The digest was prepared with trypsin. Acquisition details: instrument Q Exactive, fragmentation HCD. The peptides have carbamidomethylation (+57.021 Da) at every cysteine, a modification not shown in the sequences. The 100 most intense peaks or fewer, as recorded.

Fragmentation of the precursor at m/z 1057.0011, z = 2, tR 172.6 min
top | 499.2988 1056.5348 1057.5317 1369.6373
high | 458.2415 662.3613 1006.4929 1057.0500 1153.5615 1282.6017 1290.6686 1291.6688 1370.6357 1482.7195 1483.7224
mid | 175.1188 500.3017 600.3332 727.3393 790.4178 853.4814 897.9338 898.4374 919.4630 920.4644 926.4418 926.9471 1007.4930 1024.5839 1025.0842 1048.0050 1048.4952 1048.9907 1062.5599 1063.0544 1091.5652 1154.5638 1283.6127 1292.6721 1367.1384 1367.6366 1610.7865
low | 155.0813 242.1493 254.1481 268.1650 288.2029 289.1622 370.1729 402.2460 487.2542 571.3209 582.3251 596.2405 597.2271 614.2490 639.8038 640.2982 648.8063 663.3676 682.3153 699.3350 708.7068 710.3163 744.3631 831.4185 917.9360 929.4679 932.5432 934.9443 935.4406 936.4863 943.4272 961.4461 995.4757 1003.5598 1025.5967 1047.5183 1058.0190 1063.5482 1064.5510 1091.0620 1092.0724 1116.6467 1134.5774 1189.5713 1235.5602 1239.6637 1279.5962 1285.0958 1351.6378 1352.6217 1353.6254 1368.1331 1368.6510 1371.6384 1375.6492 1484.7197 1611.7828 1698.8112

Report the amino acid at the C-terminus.
R, that is, arginine.

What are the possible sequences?
FNGPSQLSEFSEQYPNLR
P(correct): 0.99
Alternatives: none close

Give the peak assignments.
y4 (499.30); y11 (1369.64); y11 isotope (1370.64); y12 (1482.72); y8 (1006.49); y9 (1153.56); y5 (662.36); y12 isotope (1483.72); y10 (1282.60); y1 (175.12); precursor-NH3²⁺ (1048.50); y9 isotope (1154.56); y6 (790.42); y8 isotope (1007.49); y4 isotope (500.30); y16²⁺ isotope (926.95); y16²⁺ (926.44); y10 isotope (1283.61); y7 (919.46); precursor-H2O²⁺ (1048.01); y15²⁺ isotope (898.44); y13 (1610.79); b7-NH3 (727.34); y15²⁺ (897.93); precursor-NH3²⁺ isotope (1048.99); y7 isotope (920.46); y11 2nd isotope (1371.64); y5 isotope (663.37); b7 (744.36); y3 (402.25); y12 2nd isotope (1484.72); y13 isotope (1611.78); internal GPSQ (370.17); y16-NH3²⁺ (917.94); internal GP (155.08); y2 (288.20); internal QL (242.15)

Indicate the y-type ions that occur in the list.
y1, y2, y3, y4, y5, y6, y7, y8, y9, y10, y11, y12, y13, y15 and y16.

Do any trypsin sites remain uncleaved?
None.